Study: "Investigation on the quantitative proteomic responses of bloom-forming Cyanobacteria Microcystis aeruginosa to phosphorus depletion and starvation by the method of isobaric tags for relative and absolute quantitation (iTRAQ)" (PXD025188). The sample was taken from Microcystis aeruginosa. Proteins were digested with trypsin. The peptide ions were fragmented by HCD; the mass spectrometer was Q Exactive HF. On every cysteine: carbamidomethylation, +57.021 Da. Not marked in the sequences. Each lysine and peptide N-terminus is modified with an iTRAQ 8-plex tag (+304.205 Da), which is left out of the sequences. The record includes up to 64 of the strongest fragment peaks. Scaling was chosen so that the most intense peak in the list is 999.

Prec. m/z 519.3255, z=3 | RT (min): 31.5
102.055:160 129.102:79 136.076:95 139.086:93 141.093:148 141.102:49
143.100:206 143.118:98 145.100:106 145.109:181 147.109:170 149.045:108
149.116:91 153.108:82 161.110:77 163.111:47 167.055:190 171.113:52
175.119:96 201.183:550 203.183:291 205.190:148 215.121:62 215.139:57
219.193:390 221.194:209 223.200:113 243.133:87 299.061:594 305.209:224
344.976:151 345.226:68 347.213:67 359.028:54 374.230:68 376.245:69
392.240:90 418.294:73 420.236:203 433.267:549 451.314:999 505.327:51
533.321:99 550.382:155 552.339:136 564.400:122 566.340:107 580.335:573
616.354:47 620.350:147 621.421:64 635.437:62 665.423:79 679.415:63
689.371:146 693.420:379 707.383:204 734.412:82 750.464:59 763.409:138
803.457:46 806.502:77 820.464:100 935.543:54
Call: QFLIEAVK, near certain
Modifications: only the fixed ones; Molecular formula: C59[13C]14H122N16[15N]2O18; Calculated mass: 1554.9595 Da; Matched intensity: 34%; Bonds covered: 7 of 7; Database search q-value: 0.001; Protein: Arylsulfatase like (MAE_60180, B0JJY6)
Annotated peaks: {"102.055": "imm(E)", "305.209": "whole tag", "433.267": "b1", "451.314": "y1", "550.382": "y2", "552.339": "a2", "580.335": "b2", "621.421": "y3", "665.423": "a3", "693.420": "b3", "750.464": "y4", "806.502": "b4", "935.543": "b5"}